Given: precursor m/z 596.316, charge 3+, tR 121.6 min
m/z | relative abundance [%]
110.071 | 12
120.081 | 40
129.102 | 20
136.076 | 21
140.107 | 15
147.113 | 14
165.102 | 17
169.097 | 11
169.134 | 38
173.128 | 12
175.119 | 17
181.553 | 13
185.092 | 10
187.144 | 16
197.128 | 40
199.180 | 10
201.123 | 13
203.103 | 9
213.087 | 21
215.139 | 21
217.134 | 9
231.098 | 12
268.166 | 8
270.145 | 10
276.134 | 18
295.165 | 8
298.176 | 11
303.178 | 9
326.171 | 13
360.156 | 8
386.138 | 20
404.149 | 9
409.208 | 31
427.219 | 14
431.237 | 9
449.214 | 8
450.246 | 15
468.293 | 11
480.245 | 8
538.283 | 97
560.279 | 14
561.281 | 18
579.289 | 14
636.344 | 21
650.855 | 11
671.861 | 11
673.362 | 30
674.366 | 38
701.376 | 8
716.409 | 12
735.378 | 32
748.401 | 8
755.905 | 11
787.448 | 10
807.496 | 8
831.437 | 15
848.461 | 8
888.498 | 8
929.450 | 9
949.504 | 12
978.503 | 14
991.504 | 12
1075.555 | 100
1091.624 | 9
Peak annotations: 110.071 is immonium H, 120.081 is immonium F, 129.102 is y1-H2O, 147.113 is y1, 203.103 is a2, 213.087 is b2-H2O, 231.098 is b2, 268.166 is APV internal, 270.145 is TAP internal, 326.171 is b3-H2O, 360.156 is PFD internal, 427.219 is b4-H2O, 468.293 is y3, 538.283 is y8++, 636.344 is y10++, 671.861 is y11++, 716.409 is y5, 831.437 is y6, 978.503 is y7, 1075.555 is y8
Candidate: ETITAPVPFDFTHK[Propionyl]K
Certainty: fairly high, 90%
Modified residues: propionylation on K14
Monoisotopic mass: 1785.9301 Da
Intensity explained: 41%
Protein match: Elongation factor G, mitochondrial (GFM1, Q96RP9)
Protein positions: 527-541
Species: Homo sapiens
Order not shown by the fragments: E1-T2, I3-T4, P6-V7, F11-T12, H13-K14

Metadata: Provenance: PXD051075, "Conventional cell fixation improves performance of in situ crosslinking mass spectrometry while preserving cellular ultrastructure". The study's record names Escherichia coli and Homo sapiens. Sample conditions: strain: A549; material: cells; treatment: 4% formaldehyde fixation; dose: 1 mM labeling reagent; time: 30 min labeling; medium: Ham's F-12K with 10% FBS. The digesting enzyme was trypsin. MS/MS on Orbitrap Eclipse, fragmentation by HCD.